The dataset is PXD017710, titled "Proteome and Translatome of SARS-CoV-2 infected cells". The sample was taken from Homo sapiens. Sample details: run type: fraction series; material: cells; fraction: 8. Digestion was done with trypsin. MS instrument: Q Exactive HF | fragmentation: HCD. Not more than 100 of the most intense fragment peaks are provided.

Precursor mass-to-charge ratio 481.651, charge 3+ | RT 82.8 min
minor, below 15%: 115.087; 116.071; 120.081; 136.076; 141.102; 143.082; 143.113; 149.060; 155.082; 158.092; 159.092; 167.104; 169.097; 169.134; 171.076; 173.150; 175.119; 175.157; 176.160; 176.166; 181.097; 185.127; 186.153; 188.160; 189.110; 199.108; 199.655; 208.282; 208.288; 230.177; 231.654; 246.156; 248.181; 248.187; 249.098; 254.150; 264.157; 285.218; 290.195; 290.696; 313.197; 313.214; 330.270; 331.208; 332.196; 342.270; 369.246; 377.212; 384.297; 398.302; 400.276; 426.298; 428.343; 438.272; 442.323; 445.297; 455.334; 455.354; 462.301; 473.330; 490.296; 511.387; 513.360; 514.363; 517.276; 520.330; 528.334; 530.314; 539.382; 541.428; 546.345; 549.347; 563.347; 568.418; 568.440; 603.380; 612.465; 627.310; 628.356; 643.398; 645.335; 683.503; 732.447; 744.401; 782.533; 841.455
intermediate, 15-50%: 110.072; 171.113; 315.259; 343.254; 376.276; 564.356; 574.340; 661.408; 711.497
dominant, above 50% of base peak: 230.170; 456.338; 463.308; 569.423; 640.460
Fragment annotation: y1 = 376.276, y2 = 463.308, y3 = 564.356, y4 = 661.408, y4++ = 331.208, y5 = 732.447, b1 = 343.254, b2 = 456.338, b3 = 569.423, b4 = 640.460, b5 = 711.497, b6 = 782.533, y2-H2O = 445.297, y3-H2O = 546.345, y4-H2O = 643.398, a1 = 315.259, a2 = 428.343, a3 = 541.428, a4 = 612.465, a5 = 683.503, int(AA-CO) = 115.087, int(AP-CO) = 141.102, int(AA) = 143.082, int(AP) = 169.097, int(PT-CO) = 171.113, int(PT-H2O) = 181.097, int(LA) = 185.127, int(PT) = 199.108, whole tag = 230.170
ID: [TMT6plex]-ILLAAAPTSK[TMT6plex] (secure, 99%)
Modifications: a TMT 6/10/11-plex tag on the N-terminus and a TMT 6/10/11-plex tag on K10 | Molecular formula: C61[13C]8H121N13[15N]2O17 | Share of listed intensity explained: 71% | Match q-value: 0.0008 | Stretches of unproven order: none